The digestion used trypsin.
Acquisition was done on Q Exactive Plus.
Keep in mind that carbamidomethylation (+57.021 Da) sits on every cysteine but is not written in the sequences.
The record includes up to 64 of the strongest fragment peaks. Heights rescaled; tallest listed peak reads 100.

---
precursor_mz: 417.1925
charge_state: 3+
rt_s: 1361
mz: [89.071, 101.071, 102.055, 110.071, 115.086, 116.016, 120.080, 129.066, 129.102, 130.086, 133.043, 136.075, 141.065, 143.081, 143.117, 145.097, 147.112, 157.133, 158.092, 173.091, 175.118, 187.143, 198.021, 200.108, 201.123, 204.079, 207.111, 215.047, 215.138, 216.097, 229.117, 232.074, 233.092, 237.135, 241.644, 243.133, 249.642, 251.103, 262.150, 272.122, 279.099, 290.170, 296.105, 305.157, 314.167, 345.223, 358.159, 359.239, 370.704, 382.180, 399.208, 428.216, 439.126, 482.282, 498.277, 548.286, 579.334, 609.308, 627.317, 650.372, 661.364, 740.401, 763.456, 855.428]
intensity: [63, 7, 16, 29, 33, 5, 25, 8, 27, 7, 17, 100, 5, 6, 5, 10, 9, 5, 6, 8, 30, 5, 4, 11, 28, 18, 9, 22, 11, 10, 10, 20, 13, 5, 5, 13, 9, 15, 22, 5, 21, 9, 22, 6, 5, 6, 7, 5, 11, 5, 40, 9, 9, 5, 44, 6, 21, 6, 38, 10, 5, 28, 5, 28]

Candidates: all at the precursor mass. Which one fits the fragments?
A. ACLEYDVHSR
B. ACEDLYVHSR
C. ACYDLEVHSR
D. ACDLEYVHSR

Answer: C, ACYDLEVHSR. Looking at matched b and y ions, we get 7 for A, 7 for B, 13 for C and 7 for D.

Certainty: 99%
Assignments:
  136.08 Y immonium
  498.28 y4
  399.21 y3
  627.32 y5
  175.12 y1
  110.07 H immonium
  740.40 y6
  855.43 y7
  201.12 int. DL-CO
  262.15 y2
  232.07 b2
  204.08 a2
  133.04 C(cam) immonium
  102.06 E immonium
  243.13 int. LE
  200.11 y3^2+
  215.14 int. LE-CO
  370.70 y6^2+
  229.12 int. DL
  428.22 y7^2+
  439.13 int. CYD
  249.64 y4^2+
  358.16 int. DLE
  305.16 y5-H2O^2+
  158.09 y1-NH3
  609.31 y5-H2O
  237.14 int. VH
  314.17 y5^2+
  382.18 y3-NH3
Probably mixed in: TNAAELAPHGIR, charge 3, m/z 417.23; its peaks: b2 216.10, y3 345.22, y4 482.28, y5 579.33, y6 650.37, y7 763.46